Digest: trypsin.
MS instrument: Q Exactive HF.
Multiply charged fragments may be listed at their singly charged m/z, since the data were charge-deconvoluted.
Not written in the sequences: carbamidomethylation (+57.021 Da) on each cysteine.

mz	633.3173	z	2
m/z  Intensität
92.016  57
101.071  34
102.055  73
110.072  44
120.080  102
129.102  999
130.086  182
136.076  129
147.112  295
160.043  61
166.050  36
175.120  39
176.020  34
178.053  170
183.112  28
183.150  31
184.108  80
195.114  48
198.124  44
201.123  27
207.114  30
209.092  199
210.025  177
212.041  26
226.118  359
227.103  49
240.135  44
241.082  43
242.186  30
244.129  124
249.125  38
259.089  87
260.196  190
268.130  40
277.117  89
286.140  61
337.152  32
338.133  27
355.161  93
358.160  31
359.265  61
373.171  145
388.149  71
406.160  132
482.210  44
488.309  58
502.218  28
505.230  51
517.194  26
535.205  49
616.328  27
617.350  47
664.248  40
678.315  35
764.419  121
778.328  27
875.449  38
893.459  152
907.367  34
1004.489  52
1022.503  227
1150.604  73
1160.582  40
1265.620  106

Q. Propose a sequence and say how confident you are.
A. DKEEFEEVLK (99%)

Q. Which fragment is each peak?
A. 129.102 -> y1-18; 226.118 -> b2-18; 147.112 -> y1; 1022.503 -> y8; 260.196 -> y2; 130.086 -> y1-17; 893.459 -> y7; 373.171 -> b3; 406.160 -> internal EEF; 244.129 -> b2; 764.419 -> y6; 1265.620 -> precursor; 120.080 -> immonium F; 355.161 -> b3-18; 277.117 -> internal EF; 102.055 -> immonium E; 1150.604 -> y9; 388.149 -> internal EEF-18; 359.265 -> y3; 488.309 -> y4; 1004.489 -> y8-18; 505.230 -> internal FEEV; 227.103 -> b2-17; 535.205 -> internal EEFE; 617.350 -> y5; 875.449 -> y7-18; 249.125 -> internal EF-28; 907.367 -> b7; 358.160 -> internal EEV; 242.186 -> y2-18; 502.218 -> b4; 778.328 -> b6

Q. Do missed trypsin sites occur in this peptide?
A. Count: 1. Location: after K2.